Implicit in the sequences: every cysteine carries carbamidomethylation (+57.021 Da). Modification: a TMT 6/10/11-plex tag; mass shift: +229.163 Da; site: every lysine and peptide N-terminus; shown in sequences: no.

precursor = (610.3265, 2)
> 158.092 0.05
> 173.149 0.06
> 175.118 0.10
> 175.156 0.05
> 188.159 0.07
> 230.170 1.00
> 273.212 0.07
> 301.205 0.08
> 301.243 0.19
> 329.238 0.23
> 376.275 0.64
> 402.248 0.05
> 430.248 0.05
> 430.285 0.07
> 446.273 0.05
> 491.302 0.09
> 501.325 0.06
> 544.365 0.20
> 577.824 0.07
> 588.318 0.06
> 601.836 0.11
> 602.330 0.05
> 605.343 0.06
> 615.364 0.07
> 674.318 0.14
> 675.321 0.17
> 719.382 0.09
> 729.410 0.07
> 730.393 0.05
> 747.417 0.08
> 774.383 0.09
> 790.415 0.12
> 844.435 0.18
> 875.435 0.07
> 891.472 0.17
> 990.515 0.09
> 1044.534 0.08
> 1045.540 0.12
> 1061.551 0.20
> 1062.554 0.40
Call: AEAGSETLGR [very strong, 99%]
Chemical formula: C47[13C]4H87N14[15N]O19 | Matched intensity: 34% | Cleavages seen: 6 of 9
Fragment matches:
230.170	whole tag
790.415	y8
1045.540	b9
175.118	y1
774.383	b6
719.382	y7
301.205	b1
273.212	a1
875.435	b7
430.248	b2
158.092	y1-17
402.248	a2
446.273	y4

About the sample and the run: The biological material was derived from Homo sapiens. Sample details: strain: SaOS-2; material: osteosarcoma cells; tmt mix: MST4 overexpression and empty vector control, three replicates each. Enzymatic digestion was performed using trypsin. Instrument: Orbitrap Fusion; fragmentation: HCD.